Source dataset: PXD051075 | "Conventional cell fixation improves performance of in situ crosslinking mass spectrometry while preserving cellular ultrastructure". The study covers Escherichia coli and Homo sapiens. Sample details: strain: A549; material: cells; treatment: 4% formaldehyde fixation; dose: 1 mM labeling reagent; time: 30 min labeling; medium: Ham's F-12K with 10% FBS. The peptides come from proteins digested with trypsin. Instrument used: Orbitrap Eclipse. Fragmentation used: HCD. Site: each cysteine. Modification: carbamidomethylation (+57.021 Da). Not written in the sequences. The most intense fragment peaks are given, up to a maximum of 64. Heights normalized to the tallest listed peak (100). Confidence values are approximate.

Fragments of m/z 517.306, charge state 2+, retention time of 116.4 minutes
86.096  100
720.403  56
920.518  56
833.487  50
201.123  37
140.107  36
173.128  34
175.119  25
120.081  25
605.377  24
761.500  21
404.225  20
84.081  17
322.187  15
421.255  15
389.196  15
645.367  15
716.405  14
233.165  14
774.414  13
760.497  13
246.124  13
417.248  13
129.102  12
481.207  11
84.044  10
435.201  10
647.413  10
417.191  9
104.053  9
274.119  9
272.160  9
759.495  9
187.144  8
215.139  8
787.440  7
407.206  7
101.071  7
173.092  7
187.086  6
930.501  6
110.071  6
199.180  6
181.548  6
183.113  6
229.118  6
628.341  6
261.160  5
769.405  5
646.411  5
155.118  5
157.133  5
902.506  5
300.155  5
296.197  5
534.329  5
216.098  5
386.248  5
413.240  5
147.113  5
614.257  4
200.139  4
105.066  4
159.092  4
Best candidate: LSLDK[Propionyl]VFR
Confidence: probable, 90%
Other possibilities: nothing close
Formula: C48H80N12O13
Monoisotopic mass: 1032.5968 Da
Matched intensity: 56%
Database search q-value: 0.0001
Measured neutral mass: 1032.597 Da
Residues whose order the peaks leave open: none
Interpreted peaks:
  86.10 immonium L/I
  720.40 y5
  920.52 y7
  833.49 y6
  201.12 b2
  173.13 a2
  175.12 y1
  120.08 immonium F
  605.38 y4
  404.23 y3-NH3
  322.19 y2
  421.26 y3
  417.25 y6++
  272.16 DK[Propionyl]-CO internal
  183.11 b2-H2O
  229.12 LD internal
  902.51 y7-H2O
  300.16 DK[Propionyl] internal
  296.20 b3-H2O
  413.24 LDK[Propionyl] internal